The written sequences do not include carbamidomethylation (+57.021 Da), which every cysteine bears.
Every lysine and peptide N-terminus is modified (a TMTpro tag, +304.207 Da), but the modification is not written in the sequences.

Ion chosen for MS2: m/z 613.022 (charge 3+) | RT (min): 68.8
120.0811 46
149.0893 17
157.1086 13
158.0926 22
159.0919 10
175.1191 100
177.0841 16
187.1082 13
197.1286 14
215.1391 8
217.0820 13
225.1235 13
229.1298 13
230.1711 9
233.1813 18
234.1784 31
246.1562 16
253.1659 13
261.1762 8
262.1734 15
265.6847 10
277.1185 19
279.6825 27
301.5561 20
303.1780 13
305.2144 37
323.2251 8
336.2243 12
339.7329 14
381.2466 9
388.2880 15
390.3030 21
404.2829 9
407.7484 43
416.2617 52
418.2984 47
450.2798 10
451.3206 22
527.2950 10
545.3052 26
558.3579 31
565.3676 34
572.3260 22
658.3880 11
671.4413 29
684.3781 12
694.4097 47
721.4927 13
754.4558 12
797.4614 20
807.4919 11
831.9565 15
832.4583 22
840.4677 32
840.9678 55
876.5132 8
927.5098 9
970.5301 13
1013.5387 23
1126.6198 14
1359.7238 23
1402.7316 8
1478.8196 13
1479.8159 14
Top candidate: LFELSELREGLAR, probability 99%
Share of listed intensity explained: 53%; Cleavages seen: 10 of 12; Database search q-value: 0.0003; Protein match: Homer protein homolog 3 (Homer3, Q9Z2X5); Residues: 340-352; Precursor neutral mass: 1836.044 Da
Assignments: 175.1191 y(1), 246.1562 y(2), 416.2617 y(4), 545.3052 y(5), 407.7484 y(7)^2, 572.3260 y(10)^2, 418.2984 b(1), 565.3676 b(2), 694.4097 b(3), 807.4919 b(4), 1478.8196 b(10), 157.1086 y(1)-H2O, 158.0926 y(1)-NH3, 229.1298 y(2)-NH3, 527.2950 y(5)-H2O, 684.3781 y(6)-NH3, 797.4614 y(7)-NH3, 1013.5387 y(9)-NH3, 1126.6198 y(10)-NH3, 1402.7316 y(12)-NH3, 876.5132 b(5)-H2O, 390.3030 a(1), 217.0820 int(SE), 277.1185 int(FE), 120.0811 imm F, 305.2144 tag ion, 1479.8159 b(10) iso1

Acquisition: The sample material stems from Rattus norvegicus. Conditions of this sample: material: whole brain. Digestion: trypsin. The instrument was Orbitrap Fusion, and the fragmentation method was HCD.